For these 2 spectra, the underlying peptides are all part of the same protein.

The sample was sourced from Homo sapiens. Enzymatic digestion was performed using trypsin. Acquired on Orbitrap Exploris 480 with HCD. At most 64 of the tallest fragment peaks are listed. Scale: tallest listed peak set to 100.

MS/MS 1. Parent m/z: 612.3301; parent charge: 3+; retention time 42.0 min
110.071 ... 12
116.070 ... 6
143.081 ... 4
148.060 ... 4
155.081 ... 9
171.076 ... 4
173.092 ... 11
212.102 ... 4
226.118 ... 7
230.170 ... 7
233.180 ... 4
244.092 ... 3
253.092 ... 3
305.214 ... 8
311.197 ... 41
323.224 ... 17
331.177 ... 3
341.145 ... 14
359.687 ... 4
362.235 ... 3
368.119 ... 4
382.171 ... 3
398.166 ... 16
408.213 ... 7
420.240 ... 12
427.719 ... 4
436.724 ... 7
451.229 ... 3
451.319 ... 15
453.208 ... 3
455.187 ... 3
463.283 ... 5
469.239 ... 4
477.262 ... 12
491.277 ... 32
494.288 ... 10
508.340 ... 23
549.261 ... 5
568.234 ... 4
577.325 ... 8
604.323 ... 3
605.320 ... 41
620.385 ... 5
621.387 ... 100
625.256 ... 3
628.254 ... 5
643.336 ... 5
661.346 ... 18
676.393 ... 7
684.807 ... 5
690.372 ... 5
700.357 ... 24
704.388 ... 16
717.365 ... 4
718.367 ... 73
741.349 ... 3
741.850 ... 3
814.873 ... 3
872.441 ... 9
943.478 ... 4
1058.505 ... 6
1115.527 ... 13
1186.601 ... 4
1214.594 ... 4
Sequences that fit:
1) [TMTpro]-GEP[Oxidation]GGPGADGVP[Oxidation]GK[TMTpro] - probable
Identified fragments: {"621.39": "y3", "718.37": "b5", "311.20": "y3²⁺", "491.28": "b2", "700.36": "b5-H2O", "508.34": "y2", "661.35": "b4", "398.17": "int(PGADG)", "451.32": "y1", "341.15": "int(PGAD)", "1115.53": "b10", "155.08": "int(GP)", "872.44": "b7", "305.21": "intact tag", "226.12": "int(PGA)", "1058.51": "b9", "463.28": "a2", "643.34": "b4-H2O", "690.37": "a5", "171.08": "int(P[Oxidation]G)", "943.48": "b8", "212.10": "int(GGP)", "1186.60": "a11", "1214.59": "b11", "143.08": "int(P[Oxidation]G-CO)", "604.32": "b3", "362.24": "b1", "382.17": "int(P[Oxidation]GGPG)", "244.09": "int(GAD)", "453.21": "int(P[Oxidation]GGPGA)"}

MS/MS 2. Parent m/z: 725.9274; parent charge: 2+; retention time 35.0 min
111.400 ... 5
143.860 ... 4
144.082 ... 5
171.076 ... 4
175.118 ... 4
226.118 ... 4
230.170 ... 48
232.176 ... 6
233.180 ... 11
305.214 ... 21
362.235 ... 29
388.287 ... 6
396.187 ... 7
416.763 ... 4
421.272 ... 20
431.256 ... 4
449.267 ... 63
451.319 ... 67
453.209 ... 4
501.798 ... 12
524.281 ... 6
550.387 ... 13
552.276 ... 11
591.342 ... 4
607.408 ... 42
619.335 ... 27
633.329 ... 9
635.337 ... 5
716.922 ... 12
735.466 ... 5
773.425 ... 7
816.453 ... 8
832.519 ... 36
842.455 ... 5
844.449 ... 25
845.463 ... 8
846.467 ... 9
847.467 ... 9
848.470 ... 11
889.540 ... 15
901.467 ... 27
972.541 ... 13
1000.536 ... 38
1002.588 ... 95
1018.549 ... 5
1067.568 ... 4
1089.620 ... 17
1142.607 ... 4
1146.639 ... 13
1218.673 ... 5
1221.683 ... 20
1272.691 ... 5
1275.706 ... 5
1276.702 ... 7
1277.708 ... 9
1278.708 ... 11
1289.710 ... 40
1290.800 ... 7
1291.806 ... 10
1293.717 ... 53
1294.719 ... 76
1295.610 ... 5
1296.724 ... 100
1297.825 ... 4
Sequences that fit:
1) [TMTpro]-GSP[Oxidation]GPQGVK[TMTpro] - probable
Identified fragments: {"1002.59": "y7", "451.32": "y1", "449.27": "b2", "607.41": "y3", "1000.54": "b8", "832.52": "y5", "362.24": "b1", "901.47": "b7", "619.34": "b4", "844.45": "b6", "305.21": "intact tag", "421.27": "a2", "1089.62": "y8", "889.54": "y6", "550.39": "y2", "972.54": "a8", "716.92": "parent-H2O²⁺", "501.80": "y7²⁺", "552.28": "int(P[Oxidation]GPQGV)", "816.45": "a6", "396.19": "int(P[Oxidation]GPQ)", "735.47": "y4", "453.21": "int(P[Oxidation]GPQG)", "431.26": "b2-H2O", "171.08": "int(P[Oxidation]G)", "591.34": "a4", "226.12": "int(PQ)", "416.76": "y5²⁺"}

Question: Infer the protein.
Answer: Collagen alpha-1(III) chain (COL3A1, P02461).

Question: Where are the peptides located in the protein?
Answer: GEPGGPGADGVPGK (744-757), GSPGPQGVK (969-977).

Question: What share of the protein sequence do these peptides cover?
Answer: Covered: 23 of 1466 residues = 2%.